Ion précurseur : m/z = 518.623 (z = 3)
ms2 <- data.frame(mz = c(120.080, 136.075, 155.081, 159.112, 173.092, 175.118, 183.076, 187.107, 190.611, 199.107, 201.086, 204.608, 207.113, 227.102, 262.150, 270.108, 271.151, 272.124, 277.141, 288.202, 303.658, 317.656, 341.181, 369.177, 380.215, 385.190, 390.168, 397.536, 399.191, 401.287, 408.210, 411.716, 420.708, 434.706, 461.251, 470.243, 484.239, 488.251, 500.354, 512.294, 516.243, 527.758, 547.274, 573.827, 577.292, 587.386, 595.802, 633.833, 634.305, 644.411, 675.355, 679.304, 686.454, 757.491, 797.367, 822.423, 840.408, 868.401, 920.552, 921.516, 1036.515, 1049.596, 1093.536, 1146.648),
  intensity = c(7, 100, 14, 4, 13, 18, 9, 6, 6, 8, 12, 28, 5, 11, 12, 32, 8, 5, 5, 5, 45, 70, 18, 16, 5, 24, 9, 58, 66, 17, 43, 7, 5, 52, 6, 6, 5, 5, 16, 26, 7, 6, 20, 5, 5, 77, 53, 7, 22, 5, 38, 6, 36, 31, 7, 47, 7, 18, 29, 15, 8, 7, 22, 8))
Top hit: no reliable match
Measured neutral mass: 1552.847 Da

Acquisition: Sampled organism(s): Mus musculus. The sample: material: keratinocytes; genotype: Cre-inducible TurboID-MAP3K1 transgenic. Peptides were produced with trypsin as the protease. Acquisition details: instrument Orbitrap Eclipse, fragmentation HCD.